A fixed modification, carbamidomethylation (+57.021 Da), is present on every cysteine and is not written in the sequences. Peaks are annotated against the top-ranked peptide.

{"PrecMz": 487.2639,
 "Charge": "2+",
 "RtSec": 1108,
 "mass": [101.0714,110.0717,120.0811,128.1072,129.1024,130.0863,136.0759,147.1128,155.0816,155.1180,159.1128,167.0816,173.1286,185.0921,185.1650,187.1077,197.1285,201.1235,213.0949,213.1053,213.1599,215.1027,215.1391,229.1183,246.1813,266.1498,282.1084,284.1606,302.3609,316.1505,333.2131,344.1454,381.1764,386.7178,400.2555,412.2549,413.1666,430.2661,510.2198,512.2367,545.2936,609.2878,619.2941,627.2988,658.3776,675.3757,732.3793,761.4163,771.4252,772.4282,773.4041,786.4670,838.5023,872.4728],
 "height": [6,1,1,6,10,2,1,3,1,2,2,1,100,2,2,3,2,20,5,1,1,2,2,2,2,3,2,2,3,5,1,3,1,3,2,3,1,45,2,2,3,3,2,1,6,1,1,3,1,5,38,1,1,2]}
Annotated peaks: y1 147.1128; y2 246.1813; y3 333.2131; y4 430.2661; y5 545.2936; y6 658.3776; y7 773.4041; y8 872.4728; b2 201.1235; b3 316.1505; y1-18 129.1024; y1-17 130.0863; y4-18 412.2549; a2 173.1286; internal SV-28 159.1128; internal PS-18 167.0816; internal PS 185.0921; internal SV 187.1077; internal VD 215.1027; internal DI 229.1183; internal PSV-18 266.1498; internal PSV 284.1606; internal DID 344.1454
Interpretation: TVDIDPSVK
Probability: 99%
Calculated mass: 972.5128 Da
Precursor mass error: +0.5 ppm
Share of listed intensity explained: 79%
Source protein: Small ribosomal subunit protein uS13 (rpsM, Q5ZYM1)
Position in protein: 36-44
Measured neutral mass: 972.513 Da
Residues whose order the peaks leave open: none

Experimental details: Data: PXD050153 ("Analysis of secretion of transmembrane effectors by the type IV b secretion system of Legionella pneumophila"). Sampled organism(s): Legionella pneumophila. Digest: trypsin. Fragment spectra were generated by HCD and measured on Q Exactive.